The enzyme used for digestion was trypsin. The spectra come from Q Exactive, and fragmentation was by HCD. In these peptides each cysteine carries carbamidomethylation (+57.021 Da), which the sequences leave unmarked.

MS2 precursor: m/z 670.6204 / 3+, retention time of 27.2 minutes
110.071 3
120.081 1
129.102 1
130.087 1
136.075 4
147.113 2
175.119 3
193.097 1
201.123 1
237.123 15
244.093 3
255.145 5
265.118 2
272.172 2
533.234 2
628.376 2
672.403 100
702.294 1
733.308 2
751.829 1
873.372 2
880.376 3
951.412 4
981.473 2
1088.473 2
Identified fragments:
* 175.119 = y_1
* 533.234 = y_5
* 733.308 = y_7
* 880.376 = y_8
* 951.412 = y_9
* 1088.473 = y_10
* 702.294 = y_13(2+)
* 751.829 = y_14(2+)
* 873.372 = y_16(2+)
* 265.118 = b_2
* 237.123 = a_2
* 244.093 = internal GEG
* 110.071 = imm(H)
* 120.081 = imm(F)
* 136.075 = imm(Y)
Possible sequences:
#1 TYDQVDEAHAFAEGEGDR | very strong
Modified residues: none | Theoretical neutral mass: 2008.8399 Da | Error: -0.3 ppm | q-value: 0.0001 | Measured neutral mass: 2008.839 Da